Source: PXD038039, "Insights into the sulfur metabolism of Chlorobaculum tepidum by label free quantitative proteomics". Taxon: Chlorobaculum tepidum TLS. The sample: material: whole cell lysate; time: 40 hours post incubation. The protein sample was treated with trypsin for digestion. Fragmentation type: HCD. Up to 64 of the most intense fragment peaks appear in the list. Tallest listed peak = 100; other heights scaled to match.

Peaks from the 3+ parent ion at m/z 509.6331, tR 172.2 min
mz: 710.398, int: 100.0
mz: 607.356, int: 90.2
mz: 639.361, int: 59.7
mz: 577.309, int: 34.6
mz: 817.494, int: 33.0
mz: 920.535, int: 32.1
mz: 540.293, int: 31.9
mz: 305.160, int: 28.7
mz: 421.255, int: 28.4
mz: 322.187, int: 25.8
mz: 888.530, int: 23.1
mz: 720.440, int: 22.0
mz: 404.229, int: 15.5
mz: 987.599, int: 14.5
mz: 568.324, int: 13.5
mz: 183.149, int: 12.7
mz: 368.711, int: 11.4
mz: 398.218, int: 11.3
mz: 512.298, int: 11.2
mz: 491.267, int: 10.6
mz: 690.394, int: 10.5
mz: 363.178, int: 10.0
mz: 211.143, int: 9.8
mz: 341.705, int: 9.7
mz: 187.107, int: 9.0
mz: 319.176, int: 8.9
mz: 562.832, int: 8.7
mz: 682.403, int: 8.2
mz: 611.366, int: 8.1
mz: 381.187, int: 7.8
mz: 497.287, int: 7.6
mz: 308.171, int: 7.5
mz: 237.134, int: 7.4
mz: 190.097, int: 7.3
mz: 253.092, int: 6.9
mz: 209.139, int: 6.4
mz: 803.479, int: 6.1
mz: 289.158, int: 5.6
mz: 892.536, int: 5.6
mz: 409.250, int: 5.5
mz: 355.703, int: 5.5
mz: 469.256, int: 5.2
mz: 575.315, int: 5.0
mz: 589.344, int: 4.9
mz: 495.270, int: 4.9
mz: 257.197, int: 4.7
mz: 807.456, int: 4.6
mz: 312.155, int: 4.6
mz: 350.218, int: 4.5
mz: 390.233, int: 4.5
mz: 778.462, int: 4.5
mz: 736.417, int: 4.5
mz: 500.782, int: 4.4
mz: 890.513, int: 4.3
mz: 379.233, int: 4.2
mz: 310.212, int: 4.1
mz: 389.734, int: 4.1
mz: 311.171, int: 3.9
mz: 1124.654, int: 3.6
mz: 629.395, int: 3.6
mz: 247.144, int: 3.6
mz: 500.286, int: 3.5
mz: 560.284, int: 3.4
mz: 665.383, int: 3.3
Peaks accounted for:
183.149	internal-PL-CO
187.107	internal-VS
209.139	internal-HV-CO
211.143	internal-PL
237.134	internal-HV
247.144	internal-VF
305.160	y2-NH3
308.171	internal-HVA
310.212	internal-PLV
322.187	y2
350.218	internal-LHV
355.703	b7²⁺
398.218	internal-FLH
404.229	b8²⁺
409.250	y7²⁺
421.255	y3
469.256	internal-AFLH
497.287	internal-FLHV
512.298	a5
540.293	b5
562.832	y10²⁺
589.344	y5-H2O
607.356	y5
611.366	a6
639.361	b6
682.403	a7
710.398	b7
720.440	y6
807.456	b8
817.494	y7
888.530	y8
892.536	a9
920.535	b9
987.599	y9
1124.654	y10
Likeliest peptide: AAFLHVAPLVSVFR (prob. 99%)
Modified residues: none
Chemical formula: C74H115N19O16
Share of listed intensity explained: 76%
Bonds covered: 8 of 13
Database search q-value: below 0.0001
From protein: UDP-N-acetylglucosamine 2-epimerase, putative (CT2095, Q8KAR1)
Species: Chlorobaculum tepidum
Precursor neutral mass: 1525.877 Da